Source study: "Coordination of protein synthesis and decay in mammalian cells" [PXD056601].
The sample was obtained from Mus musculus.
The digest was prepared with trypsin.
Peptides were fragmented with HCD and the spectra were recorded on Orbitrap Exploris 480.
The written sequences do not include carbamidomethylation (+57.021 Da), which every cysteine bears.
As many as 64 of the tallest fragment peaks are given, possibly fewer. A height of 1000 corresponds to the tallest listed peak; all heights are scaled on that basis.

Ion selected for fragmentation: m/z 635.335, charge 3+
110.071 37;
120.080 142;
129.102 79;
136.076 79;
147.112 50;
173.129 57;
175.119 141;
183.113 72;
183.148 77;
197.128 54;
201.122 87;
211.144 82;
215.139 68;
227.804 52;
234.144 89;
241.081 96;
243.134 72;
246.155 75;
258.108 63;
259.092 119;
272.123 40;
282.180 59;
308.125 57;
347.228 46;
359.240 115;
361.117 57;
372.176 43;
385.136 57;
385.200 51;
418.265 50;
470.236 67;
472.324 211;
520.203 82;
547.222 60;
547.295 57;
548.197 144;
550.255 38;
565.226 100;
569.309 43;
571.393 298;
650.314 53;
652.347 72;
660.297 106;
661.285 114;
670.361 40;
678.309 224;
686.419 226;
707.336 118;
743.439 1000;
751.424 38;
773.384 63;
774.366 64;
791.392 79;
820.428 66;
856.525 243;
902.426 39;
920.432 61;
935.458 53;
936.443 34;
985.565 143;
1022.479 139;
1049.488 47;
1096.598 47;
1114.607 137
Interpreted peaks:
147.112: y1 +K
234.144: y2 +S
347.228: y3 +L
418.265: y4 +A
707.336: y6 +CE
820.428: y7 +L
935.458: y8 +D
1022.479: y9 +S
201.122: b2 +VT
129.102: y1-H2O
183.113: b2-H2O
282.180: b3-H2O
751.424: b8-H2O
173.129: a2
Candidates:
1. VTVPLMGAISDLCEALSK, probability 90%
PTMs: only the fixed ones; Matched intensity: 15%; Cleavages seen: 9 of 17; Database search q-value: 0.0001; Protein match: Ubiquitin carboxyl-terminal hydrolase 4 (Usp4, P35123); Stretches of unproven order: V1-T2, V3-I9, C13-E14